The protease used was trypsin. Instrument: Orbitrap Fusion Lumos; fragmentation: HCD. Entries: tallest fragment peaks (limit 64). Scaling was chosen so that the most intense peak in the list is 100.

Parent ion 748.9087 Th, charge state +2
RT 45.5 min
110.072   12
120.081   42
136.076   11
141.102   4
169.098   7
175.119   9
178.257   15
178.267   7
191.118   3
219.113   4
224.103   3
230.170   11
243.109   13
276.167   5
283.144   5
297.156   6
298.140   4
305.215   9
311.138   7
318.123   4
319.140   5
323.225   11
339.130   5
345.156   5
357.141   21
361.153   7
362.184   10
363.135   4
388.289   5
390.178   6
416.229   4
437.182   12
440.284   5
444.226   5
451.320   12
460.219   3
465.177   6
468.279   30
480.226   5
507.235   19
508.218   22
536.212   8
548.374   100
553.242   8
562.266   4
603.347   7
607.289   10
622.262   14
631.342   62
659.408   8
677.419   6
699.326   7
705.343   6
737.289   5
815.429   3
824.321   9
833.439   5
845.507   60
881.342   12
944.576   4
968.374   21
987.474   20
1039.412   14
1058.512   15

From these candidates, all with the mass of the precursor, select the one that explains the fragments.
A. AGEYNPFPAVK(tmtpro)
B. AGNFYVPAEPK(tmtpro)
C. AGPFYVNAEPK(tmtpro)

B: AGNFYVPAEPK(tmtpro). The b and y ion matches total 1 for A, 8 for B and 3 for C.

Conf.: very high
Peak annotations: 120.081 = Imm-F, 136.076 = Imm-Y, 243.109 = b3, 298.140 = internal PAE, 305.215 = tag ion, 319.140 = internal GNF, 362.184 = a4, 390.178 = b4, 451.320 = y1, 536.212 = b5-NH3, 548.374 = y2, 553.242 = b5, 659.408 = y3-H2O, 677.419 = y3, 845.507 = y5, 944.576 = y6